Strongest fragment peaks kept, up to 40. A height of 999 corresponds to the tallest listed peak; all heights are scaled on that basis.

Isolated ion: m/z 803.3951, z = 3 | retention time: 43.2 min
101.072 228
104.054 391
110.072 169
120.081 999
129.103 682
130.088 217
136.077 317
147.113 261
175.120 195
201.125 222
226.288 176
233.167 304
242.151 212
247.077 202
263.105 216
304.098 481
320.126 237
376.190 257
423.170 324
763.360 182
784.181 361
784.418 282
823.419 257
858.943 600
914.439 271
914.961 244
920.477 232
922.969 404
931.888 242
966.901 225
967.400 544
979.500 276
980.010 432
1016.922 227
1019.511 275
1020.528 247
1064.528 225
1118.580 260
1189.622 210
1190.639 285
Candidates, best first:
  MDGFLQAADAQAAVVKDMAAAADK (highly likely, 90%)
PTMs: none
Calculated monoisotopic mass: 2407.1512 Da
Mass error: +5.1 ppm
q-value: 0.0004
Protein: Methyl-accepting chemotaxis protein (C3Y92_08820, A0A4P6HJM6)
Residues: 246-269
Order not fixed by the main ion series: M1-D2, A8-A12, V15-D23
Labelled peaks: imm. Q (101.072); imm. M (104.054); imm. F (120.081); y1-H2O (129.103); y1-NH3 (130.088); y1 (147.113); int LQ (242.151); b2 (247.077); b3 (304.098); int DGF (320.126); b7 (763.360); y17(2+) (823.419); y18(2+) (858.943); y19-NH3(2+) (914.439); y19(2+) (922.969); y20(2+) (979.500); y20(2+) iso1 (980.010); y10 (1019.511); y11 (1118.580); y12 (1189.622)

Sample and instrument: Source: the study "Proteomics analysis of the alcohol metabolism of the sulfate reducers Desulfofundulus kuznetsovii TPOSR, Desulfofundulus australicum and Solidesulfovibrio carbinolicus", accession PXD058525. Recorded for this sample: material: cells; genotype: wild type; treatment: electron donor: methanol; dose: 20 mM; medium: sulfate basal medium with cobalt and vitamin B12; time: mid-exponential phase. Protease used: trypsin. Instrument: Orbitrap Exploris 480 (fragmentation by HCD).